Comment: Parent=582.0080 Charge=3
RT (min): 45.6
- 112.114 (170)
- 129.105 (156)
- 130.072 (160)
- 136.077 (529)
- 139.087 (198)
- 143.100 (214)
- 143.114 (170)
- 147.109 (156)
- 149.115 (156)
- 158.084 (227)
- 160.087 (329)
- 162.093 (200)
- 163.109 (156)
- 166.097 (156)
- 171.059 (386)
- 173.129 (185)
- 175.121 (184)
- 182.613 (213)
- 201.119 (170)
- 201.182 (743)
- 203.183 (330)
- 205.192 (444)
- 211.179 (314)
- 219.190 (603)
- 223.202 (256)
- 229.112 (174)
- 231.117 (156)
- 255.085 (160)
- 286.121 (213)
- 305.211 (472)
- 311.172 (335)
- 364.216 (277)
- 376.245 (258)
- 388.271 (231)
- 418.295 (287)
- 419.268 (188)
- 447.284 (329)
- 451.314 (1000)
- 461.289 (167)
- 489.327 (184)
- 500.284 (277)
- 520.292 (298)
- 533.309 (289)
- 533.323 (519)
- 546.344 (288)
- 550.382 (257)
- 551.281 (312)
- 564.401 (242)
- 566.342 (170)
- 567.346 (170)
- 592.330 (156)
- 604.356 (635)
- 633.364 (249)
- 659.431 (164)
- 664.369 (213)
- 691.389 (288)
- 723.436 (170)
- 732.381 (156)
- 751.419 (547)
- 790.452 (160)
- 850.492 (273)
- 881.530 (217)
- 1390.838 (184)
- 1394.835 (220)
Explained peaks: 305.211 intact tag, 418.295 b1, 451.314 y1, 533.323 b2, 566.342 y2, 604.356 b3, 751.419 b4, 850.492 b5
Peptide matches:
#1 (+304.21)-IDAFVQSLDK(+304.21) - 99%
Error: -0.4 ppm; Matched intensity: 22%; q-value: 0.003; Source protein: O-phosphoseryl-tRNA(Sec) selenium transferase (Sepsecs, Q6P6M7); Location: 275-284; Order not fixed by the main ion series: Q6-L8

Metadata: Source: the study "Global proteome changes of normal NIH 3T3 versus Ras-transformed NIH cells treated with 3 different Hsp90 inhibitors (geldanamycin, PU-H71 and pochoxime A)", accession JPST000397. This one is from Mus musculus. Sample details: material: cultured fibroblast cells; time: 24 h treatment; medium: DMEM with 10% fetal bovine serum; mixed in run: normal NIH-3T3 and Ras-transformed NIH-3T3 cells treated with vehicle (DMSO), geldanamycin, PU-H71 or pochoxime A. Proteolysis: trypsin. MS/MS acquired on TripleTOF 5600.